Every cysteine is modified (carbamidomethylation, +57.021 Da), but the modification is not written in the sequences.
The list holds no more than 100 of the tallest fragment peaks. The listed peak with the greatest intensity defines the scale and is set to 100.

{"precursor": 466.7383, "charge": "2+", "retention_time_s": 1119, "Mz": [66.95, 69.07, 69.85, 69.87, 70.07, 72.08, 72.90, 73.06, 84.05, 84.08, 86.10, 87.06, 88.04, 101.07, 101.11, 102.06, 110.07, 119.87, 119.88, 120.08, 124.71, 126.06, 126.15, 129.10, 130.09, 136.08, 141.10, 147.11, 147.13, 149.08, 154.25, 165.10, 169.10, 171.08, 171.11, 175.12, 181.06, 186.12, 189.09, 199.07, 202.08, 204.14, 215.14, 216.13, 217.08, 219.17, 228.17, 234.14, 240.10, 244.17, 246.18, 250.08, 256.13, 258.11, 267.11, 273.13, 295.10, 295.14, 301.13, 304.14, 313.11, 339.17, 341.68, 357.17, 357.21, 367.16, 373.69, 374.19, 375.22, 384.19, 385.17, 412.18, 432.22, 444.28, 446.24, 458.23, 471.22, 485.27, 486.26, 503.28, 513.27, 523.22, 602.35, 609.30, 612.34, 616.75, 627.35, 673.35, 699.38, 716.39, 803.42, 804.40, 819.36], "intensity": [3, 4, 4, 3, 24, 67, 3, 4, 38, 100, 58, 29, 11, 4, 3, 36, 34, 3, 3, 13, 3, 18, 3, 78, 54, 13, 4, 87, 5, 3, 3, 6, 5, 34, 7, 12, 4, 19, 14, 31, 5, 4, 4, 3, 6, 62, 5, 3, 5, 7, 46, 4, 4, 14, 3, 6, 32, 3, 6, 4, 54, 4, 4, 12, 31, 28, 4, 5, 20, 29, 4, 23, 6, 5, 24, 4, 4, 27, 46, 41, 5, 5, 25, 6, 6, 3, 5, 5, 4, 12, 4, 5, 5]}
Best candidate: ESNVQEVK
Estimated confidence: 99%
Chemical formula: C38H65N11O16; Calculated mass: 931.4611 Da; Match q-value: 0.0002; Species: Drosophila melanogaster
Marked peaks: imm V = 72.08, imm E-H2O = 84.05, imm K-NH3 = 84.08, imm N = 87.06, imm Q = 101.07, imm K = 101.11, a1 = 102.06, y1-H2O = 129.10, y1-NH3 = 130.09, y1 = 147.11, a2 = 189.09, b2-H2O = 199.07, int. SN = 202.08, b2 = 217.08, y2-H2O = 228.17, int. QE-H2O = 240.10, y2 = 246.18, int. QE = 258.11, b3-H2O = 313.11, int. VQE-H2O = 339.17, int. VQE = 357.17, y3-H2O = 357.21, y3 = 375.22, b4-H2O = 412.18, int. NVQE = 471.22, y4-H2O = 485.27, y4-NH3 = 486.26, y4 = 503.28, y5 = 602.35, y6 = 716.39, y7 = 803.42

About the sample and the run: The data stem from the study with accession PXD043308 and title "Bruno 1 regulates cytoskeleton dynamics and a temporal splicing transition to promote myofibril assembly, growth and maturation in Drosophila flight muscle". Sample origin: Drosophila melanogaster. Conditions of this sample: material: flight muscle. enzyme=trypsin. The spectra come from Q Exactive HF, and fragmentation was by HCD.